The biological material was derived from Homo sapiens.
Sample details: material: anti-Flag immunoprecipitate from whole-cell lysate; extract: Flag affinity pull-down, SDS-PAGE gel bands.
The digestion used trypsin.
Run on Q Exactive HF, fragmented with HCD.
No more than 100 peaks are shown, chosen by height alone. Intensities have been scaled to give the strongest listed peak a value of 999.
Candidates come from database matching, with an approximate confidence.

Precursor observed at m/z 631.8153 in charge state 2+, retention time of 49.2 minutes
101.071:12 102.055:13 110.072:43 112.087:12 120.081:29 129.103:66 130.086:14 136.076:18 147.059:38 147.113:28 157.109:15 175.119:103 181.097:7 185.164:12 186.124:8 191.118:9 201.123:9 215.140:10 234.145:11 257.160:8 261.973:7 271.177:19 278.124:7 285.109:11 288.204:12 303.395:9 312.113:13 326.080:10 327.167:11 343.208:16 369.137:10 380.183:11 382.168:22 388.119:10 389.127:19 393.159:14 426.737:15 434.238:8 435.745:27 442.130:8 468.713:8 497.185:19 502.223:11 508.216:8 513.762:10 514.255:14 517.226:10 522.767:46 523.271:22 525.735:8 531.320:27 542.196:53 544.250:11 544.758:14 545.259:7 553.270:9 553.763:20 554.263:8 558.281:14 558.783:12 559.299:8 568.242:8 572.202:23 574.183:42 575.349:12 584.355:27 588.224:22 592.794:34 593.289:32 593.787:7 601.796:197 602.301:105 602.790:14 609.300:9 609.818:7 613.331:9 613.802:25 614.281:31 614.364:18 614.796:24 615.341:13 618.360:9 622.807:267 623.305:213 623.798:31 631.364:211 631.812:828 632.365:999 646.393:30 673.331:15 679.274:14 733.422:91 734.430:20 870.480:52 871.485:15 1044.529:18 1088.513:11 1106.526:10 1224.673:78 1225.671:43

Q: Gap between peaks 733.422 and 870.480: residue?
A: Peak-to-peak difference 137.058; matches histidine (H), residue mass 137.059.

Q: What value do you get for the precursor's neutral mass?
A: Multiplying (m/z − 1.00728) by 2 gives a neutral mass of 1261.616 Da.

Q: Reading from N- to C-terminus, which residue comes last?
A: Arginine (R)

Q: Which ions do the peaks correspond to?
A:
175.119,y1 +R
575.349,y5
646.393,y6 +A
733.422,y7 +S
870.480,y8 +H
435.745,y8^2
1044.529,y9 +C(pam)
522.767,y9^2
558.281,y10^2 +A
393.159,b3 +FAC(pam)
1088.513,b10
544.758,b10^2
157.109,y1-H2O
257.160,y2-NH3
426.737,y8-H2O^2
513.762,y9-H2O^2
514.255,y9-NH3^2
191.118,a2
622.807,parent-H2O^2
110.072,H immonium
112.087,R-NH3 immonium
120.081,F immonium
523.271,y9^2 isotope
545.259,b10^2 isotope
558.783,y10^2 isotope
623.305,parent-H2O^2 isotope
734.430,y7 isotope
871.485,y8 isotope

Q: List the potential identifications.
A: FAC(pam)HSASLTVR
Confidence: 90%

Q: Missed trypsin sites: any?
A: Missed cleavages: none.

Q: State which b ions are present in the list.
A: b3 and b10.

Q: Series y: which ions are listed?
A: y1, y5, y6, y7, y8, y9 and y10.

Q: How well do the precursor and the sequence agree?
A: Calc. m/z 631.8191, error -6.1 ppm.